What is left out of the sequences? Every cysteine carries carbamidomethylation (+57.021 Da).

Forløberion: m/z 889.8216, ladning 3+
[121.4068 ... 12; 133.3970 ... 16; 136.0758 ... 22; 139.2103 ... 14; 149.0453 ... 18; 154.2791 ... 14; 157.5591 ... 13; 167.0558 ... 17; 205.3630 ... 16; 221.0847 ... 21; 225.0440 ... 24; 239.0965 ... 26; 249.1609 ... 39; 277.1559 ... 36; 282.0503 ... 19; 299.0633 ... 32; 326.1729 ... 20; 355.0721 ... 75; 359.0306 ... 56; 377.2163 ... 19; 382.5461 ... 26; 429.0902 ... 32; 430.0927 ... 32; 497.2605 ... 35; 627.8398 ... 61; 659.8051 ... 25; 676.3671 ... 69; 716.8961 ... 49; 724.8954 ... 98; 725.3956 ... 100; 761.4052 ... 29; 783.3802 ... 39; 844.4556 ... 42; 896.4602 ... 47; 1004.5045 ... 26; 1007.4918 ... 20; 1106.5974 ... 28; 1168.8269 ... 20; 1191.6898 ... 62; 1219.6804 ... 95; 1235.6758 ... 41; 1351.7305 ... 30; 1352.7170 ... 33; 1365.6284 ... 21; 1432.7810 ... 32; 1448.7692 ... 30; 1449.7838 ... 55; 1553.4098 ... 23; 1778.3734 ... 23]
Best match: RNPNATELPLLPPP(ox)PSLPTIGAETR (20%); or RNPNATELPLLPPPP(ox)SLPTIGAETR (20%)
Localization is not certain.
Interpreted peaks, assuming the first:
497.2605 → b(9)^2
627.8398 → y(12)^2
676.3671 → y(13)^2
724.8954 → y(14)^2
725.3956 → y(14)^2+i
783.3802 → b(7)
844.4556 → y(8)
896.4602 → b(8)
1106.5974 → b(10)
1191.6898 → a(11)
1219.6804 → b(11)
1351.7305 → y(13)
1448.7692 → y(14)

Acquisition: organism=Homo sapiens. Conditions of this sample: strain: HEK293T; material: cells, anti-FLAG immunoprecipitate (SETD5 gel band); genotype: Flag-SETD5 and OGT overexpression; treatment: Thiamet-G (OGA inhibitor); extract: anti-FLAG immunoprecipitation, in-gel tryptic digest. For digestion, trypsin was used. Data were collected with HCD fragmentation on Orbitrap Fusion Lumos.